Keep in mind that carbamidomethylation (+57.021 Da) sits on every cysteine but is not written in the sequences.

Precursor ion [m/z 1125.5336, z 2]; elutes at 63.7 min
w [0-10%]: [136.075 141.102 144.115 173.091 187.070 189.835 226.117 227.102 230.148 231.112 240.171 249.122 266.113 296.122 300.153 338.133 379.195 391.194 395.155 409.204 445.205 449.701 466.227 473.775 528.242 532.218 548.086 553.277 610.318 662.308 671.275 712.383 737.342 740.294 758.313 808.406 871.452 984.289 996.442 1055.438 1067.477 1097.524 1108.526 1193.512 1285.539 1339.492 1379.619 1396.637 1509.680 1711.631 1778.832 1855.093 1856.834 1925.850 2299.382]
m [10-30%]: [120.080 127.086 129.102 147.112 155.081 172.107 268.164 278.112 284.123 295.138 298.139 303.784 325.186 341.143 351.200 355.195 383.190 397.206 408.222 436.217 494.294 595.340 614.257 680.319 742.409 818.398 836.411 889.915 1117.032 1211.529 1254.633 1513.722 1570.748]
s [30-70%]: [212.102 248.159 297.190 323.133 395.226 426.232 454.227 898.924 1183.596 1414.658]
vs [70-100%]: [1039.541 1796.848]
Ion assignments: y1 = 147.11 | y2 = 248.16 | y3 = 395.23 | y4 = 494.29 | y5 = 595.34 | y6 = 742.41 | y7 = 871.45 | y9 = 1039.54 | y11 = 1183.60 | y12 = 1254.63 | y13 = 1414.66 | y14 = 1513.72 | y15 = 1570.75 | y17 = 1796.85 | y17++ = 898.92 | b2 = 155.08 | b3 = 212.10 | b4 = 325.19 | b5 = 454.23 | b7 = 680.32 | b8 = 737.34 | b9 = 836.41 | b10 = 996.44 | b11 = 1067.48 | b13 = 1211.53 | b15 = 1379.62 | y1-H2O = 129.10 | y2-H2O = 230.15 | y13-H2O = 1396.64 | y17-H2O = 1778.83 | y17-H2O++ = 889.92 | b5-H2O = 436.22 | b7-H2O = 662.31 | b9-H2O = 818.40 | b13-H2O = 1193.51 | a2 = 127.09 | a4 = 297.19 | a5 = 426.23 | int(EG) = 187.07 | int(EP) = 227.10 | int(FT-H2O) = 231.11 | int(FT) = 249.12 | int(PEG-H2O) = 266.11 | int(PGL) = 268.16 | int(PEG) = 284.12 | int(PAE) = 298.14 | int(GLE) = 300.15 | int(PEGV) = 383.19 | int(PGLE) = 397.21 | int(PAEF) = 445.21 | int(PEGVCA) = 614.26 | imm F = 120.08
Peptide call: GPGLEPEGVCAGSPAEFTVFTK, probability 99%
PTMs: only the fixed ones; Monoisotopic mass: 2249.0674 Da; Precursor error: -6.6 ppm; Matched intensity: 74%; From protein: Filamin-A-like (LOC116305872, A0A6P8IWE9)

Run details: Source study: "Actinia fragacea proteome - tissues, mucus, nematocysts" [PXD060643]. Origin (species): Actinia fragacea. Proteome survey of the sea anemone Actinia fragacea, comparing the venomous nematocyst extract with four tissues (acrorhagi, tentacles, mesenteric filaments, column) and mucus secretion. Nematocysts were isolated from pooled tentacles of specimen batches, and tissues and mucus were dissected from three specimens, to catalogue toxins, antimicrobial peptides and other bioactive proteins. Sample details: extract: SDT buffer protein extract, trypsin digest. The protease here was trypsin. The measurements used Q Exactive HF as the mass spectrometer and HCD for fragmentation.